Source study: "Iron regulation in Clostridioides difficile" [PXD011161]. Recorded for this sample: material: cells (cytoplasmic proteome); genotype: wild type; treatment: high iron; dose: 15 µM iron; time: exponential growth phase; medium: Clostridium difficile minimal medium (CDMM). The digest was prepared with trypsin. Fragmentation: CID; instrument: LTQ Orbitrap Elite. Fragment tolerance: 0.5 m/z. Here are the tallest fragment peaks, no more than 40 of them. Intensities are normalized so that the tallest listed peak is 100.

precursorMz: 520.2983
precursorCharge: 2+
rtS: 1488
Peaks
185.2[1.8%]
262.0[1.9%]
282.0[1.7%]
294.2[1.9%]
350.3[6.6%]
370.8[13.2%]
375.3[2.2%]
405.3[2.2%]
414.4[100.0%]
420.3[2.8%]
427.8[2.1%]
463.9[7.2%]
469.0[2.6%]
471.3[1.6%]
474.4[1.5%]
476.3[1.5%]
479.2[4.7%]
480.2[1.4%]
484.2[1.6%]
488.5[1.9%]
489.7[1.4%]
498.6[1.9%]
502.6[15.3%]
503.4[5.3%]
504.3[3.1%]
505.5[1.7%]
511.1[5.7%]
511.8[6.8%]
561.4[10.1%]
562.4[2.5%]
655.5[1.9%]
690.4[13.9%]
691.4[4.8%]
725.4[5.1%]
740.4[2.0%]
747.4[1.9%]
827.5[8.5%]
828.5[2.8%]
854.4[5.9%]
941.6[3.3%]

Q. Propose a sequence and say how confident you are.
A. LVHESVTVR
Match confidence: 99%
Other possibilities: none found

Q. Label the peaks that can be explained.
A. y7++ 414.4, y6+ 690.4, y5+ 561.4, y7+ 827.5, y8++ 463.9, b3+ 350.3, y6+ M+1 691.4, b4+ 479.2, y7+ M+1 828.5, y5+ M+1 562.4, y7-H2O++ 405.3, y3+ 375.3, a2+ 185.2, b4+ M+1 480.2